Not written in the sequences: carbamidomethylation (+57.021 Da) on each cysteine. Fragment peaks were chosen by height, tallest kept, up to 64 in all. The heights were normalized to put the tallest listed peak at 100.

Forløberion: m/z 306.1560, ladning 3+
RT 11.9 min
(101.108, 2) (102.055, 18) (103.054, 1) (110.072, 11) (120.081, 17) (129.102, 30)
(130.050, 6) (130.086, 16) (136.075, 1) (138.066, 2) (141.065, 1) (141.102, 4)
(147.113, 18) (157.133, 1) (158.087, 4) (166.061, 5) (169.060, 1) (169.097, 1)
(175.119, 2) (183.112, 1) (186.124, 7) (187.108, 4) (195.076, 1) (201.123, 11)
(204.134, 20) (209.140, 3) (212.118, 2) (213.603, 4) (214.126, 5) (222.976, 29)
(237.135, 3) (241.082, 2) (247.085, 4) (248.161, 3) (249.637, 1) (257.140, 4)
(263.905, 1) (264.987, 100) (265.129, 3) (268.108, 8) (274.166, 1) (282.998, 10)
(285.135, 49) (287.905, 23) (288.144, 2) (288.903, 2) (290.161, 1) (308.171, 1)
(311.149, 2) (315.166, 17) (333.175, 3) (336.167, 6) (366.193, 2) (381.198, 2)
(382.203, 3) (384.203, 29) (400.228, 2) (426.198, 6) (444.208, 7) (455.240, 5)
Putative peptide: FHVAEEGK - 99%
Formula: C41H61N11O13 | Monoisotopic mass: 915.4450 Da | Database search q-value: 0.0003 | Neutral mass: 915.446 Da
Peak identities:
101.108: immonium K
102.055: immonium E
110.072: immonium H
120.081: immonium F
129.102: y1-H2O
130.086: y1-NH3
147.113: y1
158.087: y3-H2O²⁺
186.124: y2-H2O
187.108: y2-NH3
204.134: y2
257.140: a2
285.135: b2
308.171: int HVA
315.166: y3-H2O
333.175: y3
366.193: b3-H2O
384.203: b3
444.208: y4-H2O
455.240: b4

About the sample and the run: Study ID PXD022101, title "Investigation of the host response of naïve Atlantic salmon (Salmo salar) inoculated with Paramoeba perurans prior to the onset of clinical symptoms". Taxonomy: Salmo salar. Proteolysis: trypsin. Instrument used: Q Exactive. Fragmentation used: HCD.